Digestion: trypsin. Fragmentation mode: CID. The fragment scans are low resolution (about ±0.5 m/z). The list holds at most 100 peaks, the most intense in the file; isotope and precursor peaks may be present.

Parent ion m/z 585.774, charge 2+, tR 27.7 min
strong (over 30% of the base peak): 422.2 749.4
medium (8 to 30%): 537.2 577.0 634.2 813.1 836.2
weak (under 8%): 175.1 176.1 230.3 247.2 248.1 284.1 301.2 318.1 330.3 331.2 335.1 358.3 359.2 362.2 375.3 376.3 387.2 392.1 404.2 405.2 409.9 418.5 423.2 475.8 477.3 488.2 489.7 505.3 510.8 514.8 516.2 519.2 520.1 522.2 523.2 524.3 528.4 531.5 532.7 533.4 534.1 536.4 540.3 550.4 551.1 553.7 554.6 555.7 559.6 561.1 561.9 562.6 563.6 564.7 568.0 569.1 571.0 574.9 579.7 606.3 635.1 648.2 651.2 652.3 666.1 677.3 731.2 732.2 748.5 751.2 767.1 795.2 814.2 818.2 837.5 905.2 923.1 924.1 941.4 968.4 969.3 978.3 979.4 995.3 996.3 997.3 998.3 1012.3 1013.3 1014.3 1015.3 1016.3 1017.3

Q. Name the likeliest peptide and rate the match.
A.
- [+229.1629]-QFEDSC[+57.0215]R 99%

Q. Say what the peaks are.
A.
* 175.1 = y1
* 422.2 = y3
* 537.2 = y4
* 666.1 = y5
* 813.1 = y6
* 358.3 = b1
* 505.3 = b2
* 634.2 = b3
* 749.4 = b4
* 836.2 = b5
* 996.3 = b6
* 318.1 = y2-NH3
* 405.2 = y3-NH3
* 330.3 = a1
* 577.0 = prec-H2O^2
* 359.2 = b1 13C
* 423.2 = y3 13C
* 635.1 = b3 13C
* 814.2 = y6 13C
* 997.3 = b6 13C